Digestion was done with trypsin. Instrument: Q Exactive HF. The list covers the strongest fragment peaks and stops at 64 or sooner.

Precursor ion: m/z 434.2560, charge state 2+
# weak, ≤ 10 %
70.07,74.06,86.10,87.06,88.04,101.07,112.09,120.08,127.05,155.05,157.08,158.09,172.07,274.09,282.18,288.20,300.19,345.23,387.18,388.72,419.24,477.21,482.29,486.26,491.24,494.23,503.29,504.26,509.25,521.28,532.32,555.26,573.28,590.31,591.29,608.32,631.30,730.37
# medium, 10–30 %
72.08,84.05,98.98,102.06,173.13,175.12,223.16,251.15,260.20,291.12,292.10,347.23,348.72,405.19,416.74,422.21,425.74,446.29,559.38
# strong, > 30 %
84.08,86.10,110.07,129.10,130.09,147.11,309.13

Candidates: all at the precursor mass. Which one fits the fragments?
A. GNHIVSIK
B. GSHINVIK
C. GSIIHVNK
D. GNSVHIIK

Answer A: GNHIVSIK. Matching b and y ions: 11 for A, 4 for B, 1 for C and 5 for D.

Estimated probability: 0.99
Identified fragments: 72.08 Imm-V, 84.08 Imm-K-NH3, 86.10 Imm-L/I, 87.06 Imm-N, 110.07 Imm-H, 129.10 y1-H2O, 130.09 y1-NH3, 147.11 y1, 155.05 b2-NH3, 172.07 b2, 223.16 int(HI-CO), 251.15 int(HI), 260.20 y2, 282.18 int(IVS-H2O), 291.12 b3-H2O, 292.10 b3-NH3, 300.19 int(IVS), 309.13 b3, 347.23 y3, 348.72 y6^2, 405.19 b4-NH3, 422.21 b4, 425.74 precursor-NH3^2, 446.29 y4, 504.26 b5-NH3, 521.28 b5, 559.38 y5, 590.31 b6-H2O, 591.29 b6-NH3, 608.32 b6